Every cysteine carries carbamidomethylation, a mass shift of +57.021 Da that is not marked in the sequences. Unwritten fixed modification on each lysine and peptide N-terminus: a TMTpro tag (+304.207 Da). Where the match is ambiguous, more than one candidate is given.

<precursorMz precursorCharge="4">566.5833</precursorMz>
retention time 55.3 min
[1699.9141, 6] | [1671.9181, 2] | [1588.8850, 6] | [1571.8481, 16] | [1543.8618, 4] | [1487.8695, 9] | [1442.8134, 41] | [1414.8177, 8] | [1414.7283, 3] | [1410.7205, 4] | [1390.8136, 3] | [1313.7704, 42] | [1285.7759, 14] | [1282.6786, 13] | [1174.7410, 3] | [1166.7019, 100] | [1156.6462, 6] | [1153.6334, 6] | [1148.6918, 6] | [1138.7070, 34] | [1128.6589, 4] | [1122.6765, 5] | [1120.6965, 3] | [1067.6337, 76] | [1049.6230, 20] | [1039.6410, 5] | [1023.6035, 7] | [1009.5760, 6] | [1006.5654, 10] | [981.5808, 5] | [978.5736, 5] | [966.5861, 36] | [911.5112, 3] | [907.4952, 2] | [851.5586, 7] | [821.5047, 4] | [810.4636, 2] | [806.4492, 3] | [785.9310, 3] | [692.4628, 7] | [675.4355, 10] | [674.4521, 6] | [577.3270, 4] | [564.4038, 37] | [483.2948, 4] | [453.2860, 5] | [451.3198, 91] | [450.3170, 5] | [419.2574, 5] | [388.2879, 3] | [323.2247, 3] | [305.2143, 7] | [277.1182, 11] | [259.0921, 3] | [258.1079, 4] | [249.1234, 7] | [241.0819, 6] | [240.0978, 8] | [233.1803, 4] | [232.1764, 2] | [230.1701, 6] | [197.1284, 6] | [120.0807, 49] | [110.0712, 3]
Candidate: NKDTVFEEQIK, almost certain, 99%
Mods: only the fixed ones
Chemical formula: C83[13C]21H170N18[15N]6O30
Calculated mass: 2262.3041 Da
Error: -0.0 ppm
Explained intensity: 81%
Bonds covered: 10 of 10
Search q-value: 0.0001
Taxon: Rattus norvegicus
Neutral mass: 2262.304 Da
Residues whose order the peaks leave open: none
Annotation:
120.0807,imm. F
240.0978,int EQ-H2O
241.0819,int EE-H2O
249.1234,int FE-CO
258.1079,int EQ
259.0921,int EE
277.1182,int FE
305.2143,whole tag
419.2574,b1
451.3198,y1
564.4038,y2
674.4521,y3-H2O
675.4355,y3-NH3
692.4628,y3
821.5047,y4
851.5586,b2
966.5861,b3
1039.6410,a4
1049.6230,b4-H2O
1067.6337,b4
1138.7070,a5
1148.6918,b5-H2O
1166.7019,b5
1285.7759,a6
1313.7704,b6
1414.8177,a7
1442.8134,b7
1543.8618,a8
1571.8481,b8
1671.9181,a9
1699.9141,b9

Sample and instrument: The biological source of the sample is Rattus norvegicus. Sample conditions: material: hippocampus; time: aged (70 weeks old at start); tmt mix: ethanol gavage and water gavage rats; fraction: 3. The digestion used trypsin. The mass spectrometer used for acquisition was Q Exactive HF.